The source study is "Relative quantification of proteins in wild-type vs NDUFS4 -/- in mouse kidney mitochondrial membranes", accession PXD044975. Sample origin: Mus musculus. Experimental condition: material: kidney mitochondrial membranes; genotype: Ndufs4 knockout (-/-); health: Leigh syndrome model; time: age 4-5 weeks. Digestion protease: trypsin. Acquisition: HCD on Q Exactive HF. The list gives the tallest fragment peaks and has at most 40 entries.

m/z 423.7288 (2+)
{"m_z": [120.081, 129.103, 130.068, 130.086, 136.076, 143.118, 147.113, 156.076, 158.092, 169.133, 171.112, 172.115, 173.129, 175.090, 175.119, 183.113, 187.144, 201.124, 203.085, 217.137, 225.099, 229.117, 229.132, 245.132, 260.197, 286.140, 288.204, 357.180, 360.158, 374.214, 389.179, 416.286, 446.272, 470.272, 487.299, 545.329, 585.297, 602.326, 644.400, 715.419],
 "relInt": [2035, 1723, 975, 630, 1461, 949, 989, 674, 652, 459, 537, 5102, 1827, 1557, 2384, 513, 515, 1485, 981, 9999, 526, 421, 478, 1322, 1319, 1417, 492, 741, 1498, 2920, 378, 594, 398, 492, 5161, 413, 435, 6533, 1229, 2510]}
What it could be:
1) MLDLGAAR, confident
Modifications: none
Formula: C35H63N11O11S
Monoisotopic mass: 845.4429 Da
Precursor error: +0.1 ppm
Intensity explained: 58%
Backbone bonds with an ion: 4 of 7
Source protein: ATP synthase F(1) complex subunit delta, mitochondrial (Atp5f1d, Q9D3D9)
Protein positions: 124-131
Taxon: Mus musculus
Residues the ladder does not order: M1-L2, G5-A7
Annotation:
175.119 y1 +R
374.214 y4 +GAA
487.299 y5 +L
602.326 y6 +D
245.132 b2 +ML
360.158 b3 +D
158.092 y1-NH3
229.132 y2-NH3
470.272 y5-NH3
585.297 y6-NH3
217.137 a2
143.118 int(LG-CO)
171.112 int(LG)
201.124 int(LD-CO)
229.117 int(LD)
286.140 int(DLG)
357.180 int(DLGA)